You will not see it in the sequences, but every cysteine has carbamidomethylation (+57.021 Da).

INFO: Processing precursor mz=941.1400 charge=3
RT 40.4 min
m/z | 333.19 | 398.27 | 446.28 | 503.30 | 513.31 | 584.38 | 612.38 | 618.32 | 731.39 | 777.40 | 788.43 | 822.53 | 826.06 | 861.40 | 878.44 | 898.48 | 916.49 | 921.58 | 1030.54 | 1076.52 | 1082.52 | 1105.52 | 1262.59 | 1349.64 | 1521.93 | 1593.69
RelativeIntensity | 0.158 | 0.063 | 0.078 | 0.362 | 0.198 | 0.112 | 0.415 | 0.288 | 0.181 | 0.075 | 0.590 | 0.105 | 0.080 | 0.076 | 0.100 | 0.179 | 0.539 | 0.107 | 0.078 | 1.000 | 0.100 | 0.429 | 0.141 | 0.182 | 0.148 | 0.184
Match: VDKGLVPLVGSYDESWCQGLDGLASR (prob. 99%)
Chemical formula: C123H193N33O41S
Theoretical neutral mass: 2820.3752 Da
Mass error: +8.1 ppm
Intensity explained: 85%
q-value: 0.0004
Measured neutral mass: 2820.398 Da
Order not fixed by the main ion series: V1-L5, P7-L8, G10-Y12, D13-E14, G19-L20, A24-R26
Peak annotations: 333.19 is y3; 446.28 is y4; 503.30 is y5; 513.31 is b5; 584.38 is a6; 612.38 is b6; 618.32 is y6; 788.43 is y8; 822.53 is b8; 898.48 is y9-H2O; 916.49 is y9; 921.58 is b9; 1076.52 is y10; 1105.52 is y20²⁺; 1262.59 is y11; 1349.64 is y12; 1593.69 is y14

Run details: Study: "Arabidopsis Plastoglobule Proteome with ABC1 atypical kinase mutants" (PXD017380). The specimen is from Arabidopsis thaliana. Experimental condition: strain: Col-0; time: 2.5 weeks growth; medium: soil, 16 hour photoperiod. Protease used: trypsin. MS instrument: Q Exactive.